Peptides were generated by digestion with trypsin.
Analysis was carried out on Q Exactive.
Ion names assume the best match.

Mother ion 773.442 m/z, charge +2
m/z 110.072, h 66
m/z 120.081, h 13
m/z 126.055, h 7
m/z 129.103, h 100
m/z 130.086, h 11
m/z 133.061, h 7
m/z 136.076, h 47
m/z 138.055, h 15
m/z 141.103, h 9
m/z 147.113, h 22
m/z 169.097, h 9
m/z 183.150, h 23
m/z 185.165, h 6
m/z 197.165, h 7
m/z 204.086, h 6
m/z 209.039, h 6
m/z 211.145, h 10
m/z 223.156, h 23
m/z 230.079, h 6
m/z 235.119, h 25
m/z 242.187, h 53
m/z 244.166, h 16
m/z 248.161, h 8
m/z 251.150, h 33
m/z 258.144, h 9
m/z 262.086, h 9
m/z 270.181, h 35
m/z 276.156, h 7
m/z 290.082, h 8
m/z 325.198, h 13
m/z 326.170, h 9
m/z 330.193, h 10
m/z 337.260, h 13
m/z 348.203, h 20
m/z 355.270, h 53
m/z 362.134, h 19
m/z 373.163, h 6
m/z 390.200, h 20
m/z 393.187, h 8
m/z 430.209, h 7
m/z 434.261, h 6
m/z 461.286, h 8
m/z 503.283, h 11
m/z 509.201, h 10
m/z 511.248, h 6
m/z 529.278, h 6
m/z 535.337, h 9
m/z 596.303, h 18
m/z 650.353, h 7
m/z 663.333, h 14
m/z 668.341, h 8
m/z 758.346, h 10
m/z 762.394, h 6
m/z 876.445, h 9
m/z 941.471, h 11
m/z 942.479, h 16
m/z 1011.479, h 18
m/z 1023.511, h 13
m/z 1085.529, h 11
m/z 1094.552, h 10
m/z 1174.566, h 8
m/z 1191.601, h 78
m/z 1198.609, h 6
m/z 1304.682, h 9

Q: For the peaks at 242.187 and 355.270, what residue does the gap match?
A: Observed difference: 113.083. Matching residue: leucine or isoleucine (L/I). Residue mass: 113.084.

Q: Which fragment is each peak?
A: y(1) +K at 147.113, y(2) +T at 248.161, y(4) +SV at 434.261, y(6) +ND at 663.333, y(7) +V at 762.394, y(8) +N at 876.445, y(9) +F at 1023.511, y(10) +A at 1094.552, y(11) +P at 1191.601, y(11)²⁺ at 596.303, y(12) +I at 1304.682, b(2) +LK at 242.187, b(3) +I at 355.270, y(1)-H2O at 129.103, y(1)-NH3 at 130.086, y(8)-NH3²⁺ at 430.209, y(11)-NH3 at 1174.566, b(3)-H2O at 337.260, int. PAFNV at 529.278, F immonium at 120.081

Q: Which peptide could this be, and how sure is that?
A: LKIPAFNVNDSVTK
Match confidence: 0.90
Other contenders: nothing close

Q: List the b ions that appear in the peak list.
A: b2 and b3.

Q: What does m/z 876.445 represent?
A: The signal at m/z 876.445 is annotated y(8): the last 8 residues (NVNDSVTK), charge 1+.

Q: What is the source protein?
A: Adenosylhomocysteinase (M513_01073, A0A085MXD7), residues 220 to 233.

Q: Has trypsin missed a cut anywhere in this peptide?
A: Number missed: 1, directly after K2.